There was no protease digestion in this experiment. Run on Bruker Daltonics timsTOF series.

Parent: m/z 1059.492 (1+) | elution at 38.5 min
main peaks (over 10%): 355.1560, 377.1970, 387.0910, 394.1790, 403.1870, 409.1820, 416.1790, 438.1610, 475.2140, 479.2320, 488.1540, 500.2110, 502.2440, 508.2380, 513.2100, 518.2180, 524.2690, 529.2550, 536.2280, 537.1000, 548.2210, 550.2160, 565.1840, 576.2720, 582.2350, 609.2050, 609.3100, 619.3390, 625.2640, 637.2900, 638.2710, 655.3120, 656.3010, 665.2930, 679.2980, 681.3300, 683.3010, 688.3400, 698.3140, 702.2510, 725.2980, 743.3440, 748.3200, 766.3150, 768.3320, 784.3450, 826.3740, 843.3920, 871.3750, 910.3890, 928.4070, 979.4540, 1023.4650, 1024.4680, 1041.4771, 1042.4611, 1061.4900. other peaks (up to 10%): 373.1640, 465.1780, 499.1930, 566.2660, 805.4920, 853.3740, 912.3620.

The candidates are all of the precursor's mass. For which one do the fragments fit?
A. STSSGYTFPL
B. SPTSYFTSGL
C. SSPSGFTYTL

The answer is SPTSYFTSGL, option B. b and y ions that find a matching peak: 1 for A, 8 for B and 2 for C.

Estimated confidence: 0.99
Peak assignments: 373.16 b4, 377.20 y4, 508.24 a5, 518.22 b5-H2O, 524.27 y5, 536.23 b5, 655.31 a6, 665.29 b6-H2O, 683.30 b6, 766.32 b7-H2O, 784.35 b7, 843.39 a8, 853.37 b8-H2O, 871.38 b8, 910.39 b9-H2O, 928.41 b9, 1041.48 precursor-H2O, 1042.46 precursor-NH3